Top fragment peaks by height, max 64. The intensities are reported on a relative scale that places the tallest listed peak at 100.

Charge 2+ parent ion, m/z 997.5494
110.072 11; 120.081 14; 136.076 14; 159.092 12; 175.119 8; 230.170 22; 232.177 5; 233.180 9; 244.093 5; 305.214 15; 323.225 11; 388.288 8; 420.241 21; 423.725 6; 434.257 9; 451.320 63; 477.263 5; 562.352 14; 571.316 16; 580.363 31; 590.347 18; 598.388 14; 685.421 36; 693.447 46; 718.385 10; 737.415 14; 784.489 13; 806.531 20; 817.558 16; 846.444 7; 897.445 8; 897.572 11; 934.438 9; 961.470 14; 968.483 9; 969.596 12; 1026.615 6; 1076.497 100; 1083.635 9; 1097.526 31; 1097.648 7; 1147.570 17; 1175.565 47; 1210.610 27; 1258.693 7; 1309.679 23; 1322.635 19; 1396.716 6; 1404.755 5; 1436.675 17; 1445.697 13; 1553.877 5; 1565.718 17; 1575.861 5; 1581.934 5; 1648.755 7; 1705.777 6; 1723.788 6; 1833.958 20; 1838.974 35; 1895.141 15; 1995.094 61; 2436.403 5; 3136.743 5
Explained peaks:
451.320 → y1
598.388 → y2
685.421 → y3
784.489 → y4
897.572 → y5
1026.615 → y6
1097.648 → y7
1404.755 → y9
420.241 → b1
477.263 → b2
590.347 → b3
737.415 → b4
897.445 → b5
968.483 → b6
1097.526 → b7
1210.610 → b8
1309.679 → b9
1396.716 → b10
562.352 → a3
120.081 → imm F
305.214 → tag ion
Top hit: [+304.2071]-DGLFC[+57.0215]AELVSFK[+304.2071]
Confidence: 0.99
Mods: a TMTpro tag on the N-terminus, carbamidomethylation on C5 and a TMTpro tag on K12
Monoisotopic mass: 1993.0840 Da
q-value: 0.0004
Protein's organism: Python bivittatus

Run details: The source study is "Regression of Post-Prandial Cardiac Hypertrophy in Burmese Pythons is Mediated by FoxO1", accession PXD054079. Species: Python bivittatus. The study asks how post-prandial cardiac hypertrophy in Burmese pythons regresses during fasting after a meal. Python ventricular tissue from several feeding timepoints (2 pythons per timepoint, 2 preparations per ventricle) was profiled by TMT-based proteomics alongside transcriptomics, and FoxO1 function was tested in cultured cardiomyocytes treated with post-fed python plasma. Digestion: trypsin. Acquisition instrument: Q Exactive HF-X. Where isotope peaks gave a fragment's charge, it was converted to its singly charged m/z.